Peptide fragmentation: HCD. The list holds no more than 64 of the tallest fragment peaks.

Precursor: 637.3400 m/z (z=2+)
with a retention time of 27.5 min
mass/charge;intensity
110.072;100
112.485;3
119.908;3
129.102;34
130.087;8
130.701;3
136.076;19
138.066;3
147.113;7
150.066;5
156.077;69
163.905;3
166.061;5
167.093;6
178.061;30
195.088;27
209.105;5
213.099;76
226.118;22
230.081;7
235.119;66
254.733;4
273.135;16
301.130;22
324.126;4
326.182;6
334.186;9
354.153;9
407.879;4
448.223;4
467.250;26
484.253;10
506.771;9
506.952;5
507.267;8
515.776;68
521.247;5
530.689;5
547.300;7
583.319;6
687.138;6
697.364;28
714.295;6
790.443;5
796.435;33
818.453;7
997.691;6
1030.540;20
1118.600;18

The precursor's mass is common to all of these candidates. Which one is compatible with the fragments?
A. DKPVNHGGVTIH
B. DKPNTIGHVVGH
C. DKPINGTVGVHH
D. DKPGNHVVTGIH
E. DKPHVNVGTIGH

Answer: E

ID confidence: very likely
Ions assigned:
- immonium H, 110.072
- y1-H2O, 138.066
- y1, 156.077
- y2-H2O, 195.088
- y2, 213.099
- b2-H2O, 226.118
- internal-PH, 235.119
- y3, 326.182
- internal-PHV, 334.186
- y9²⁺, 467.250
- y5, 484.253
- y10-H2O²⁺, 506.771
- y10-NH3²⁺, 507.267
- y10²⁺, 515.776
- internal-PHVNV, 547.300
- y6, 583.319
- y7, 697.364
- y8, 796.435
- y10, 1030.540
- b11, 1118.600